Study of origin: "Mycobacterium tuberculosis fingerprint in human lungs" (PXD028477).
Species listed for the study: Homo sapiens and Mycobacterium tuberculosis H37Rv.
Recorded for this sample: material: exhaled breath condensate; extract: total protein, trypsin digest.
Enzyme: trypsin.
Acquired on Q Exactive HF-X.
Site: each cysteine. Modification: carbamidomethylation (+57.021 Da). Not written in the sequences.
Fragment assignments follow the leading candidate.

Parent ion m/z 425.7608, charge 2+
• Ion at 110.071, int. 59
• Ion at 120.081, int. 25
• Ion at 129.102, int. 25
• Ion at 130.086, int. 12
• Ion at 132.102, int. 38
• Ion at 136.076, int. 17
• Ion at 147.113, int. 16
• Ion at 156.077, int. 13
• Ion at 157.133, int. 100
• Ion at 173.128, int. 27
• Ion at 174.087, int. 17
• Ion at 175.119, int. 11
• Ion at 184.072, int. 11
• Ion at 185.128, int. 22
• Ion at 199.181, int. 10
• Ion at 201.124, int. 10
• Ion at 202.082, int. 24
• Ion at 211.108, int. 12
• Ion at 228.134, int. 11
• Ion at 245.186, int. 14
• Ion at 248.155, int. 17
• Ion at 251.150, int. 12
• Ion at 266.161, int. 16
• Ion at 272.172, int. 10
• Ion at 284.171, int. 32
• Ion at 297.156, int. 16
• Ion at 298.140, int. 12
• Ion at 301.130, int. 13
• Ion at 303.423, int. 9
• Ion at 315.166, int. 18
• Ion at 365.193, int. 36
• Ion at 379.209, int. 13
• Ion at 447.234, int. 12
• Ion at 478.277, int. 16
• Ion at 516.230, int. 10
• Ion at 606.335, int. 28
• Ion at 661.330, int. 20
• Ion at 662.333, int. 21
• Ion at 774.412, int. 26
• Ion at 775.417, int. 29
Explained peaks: 132.102: y1 | 245.186: y2 | 228.134: b2 | 365.193: b3 | 478.277: b4 | 606.335: b5 | 211.108: b2-NH3 | 379.209: int. QHI | 110.071: immonium H
Putative peptide: VQHIQLL
Chance of being right: 95%
Lower-ranked matches: none close
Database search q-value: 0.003
Measured neutral mass: 849.507 Da
Termini: one end was not made by the enzyme
Order not fixed by the main ion series: V1-Q2